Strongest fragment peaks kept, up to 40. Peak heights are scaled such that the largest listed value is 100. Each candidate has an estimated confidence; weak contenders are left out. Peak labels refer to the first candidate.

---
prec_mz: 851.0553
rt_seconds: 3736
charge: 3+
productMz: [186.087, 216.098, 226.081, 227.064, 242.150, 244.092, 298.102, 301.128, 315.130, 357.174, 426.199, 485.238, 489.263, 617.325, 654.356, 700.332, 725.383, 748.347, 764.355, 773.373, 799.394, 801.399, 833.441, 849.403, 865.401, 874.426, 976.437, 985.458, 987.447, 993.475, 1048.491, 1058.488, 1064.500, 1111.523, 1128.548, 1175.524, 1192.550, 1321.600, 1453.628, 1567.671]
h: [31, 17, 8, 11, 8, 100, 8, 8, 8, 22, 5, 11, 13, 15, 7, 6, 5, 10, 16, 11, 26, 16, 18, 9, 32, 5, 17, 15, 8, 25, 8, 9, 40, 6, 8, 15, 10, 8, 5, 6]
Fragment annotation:
244.092,b2
1064.500,y9
865.401,y7
799.394,b7
993.475,y8
357.174,b3
216.098,a2
976.437,y8-17
764.355,y6
1175.524,y10-17
985.458,b8
617.325,y5
489.263,y4
227.064,b2-17
485.238,b4
1192.550,y10
242.150,int(QI)
1321.600,y11
301.128,int(WN)
226.081,b2-18
700.332,b6
Top candidate: DQIQSQVWNMEQAQTM(+15.99)QDNLK
Conf.: confident
Elemental formula: C105H167N31O39S2 | Matched intensity: 70% | Backbone bonds with an ion: 14 of 20 | Protein match: Charged multivesicular body protein 5 (SMACR_06088, A0A8S8ZT05) | Protein positions: 82-102 | Species: Sordaria macrospora | Neutral mass: 2550.144 Da | Residues whose order the peaks leave open: D1-Q2, S5-Q6, N9-M10, D18-K21

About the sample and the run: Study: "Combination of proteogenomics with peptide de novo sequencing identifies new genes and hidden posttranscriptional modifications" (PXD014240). Species sampled: Sordaria macrospora. Sample conditions: strain: R19027 (wild type); genotype: wild type; genome: PRJNA391581; material: mycelium; time: 7 days; medium: BMM liquid medium; method: trypsin digestion, pH 8. The sample was digested using trypsin.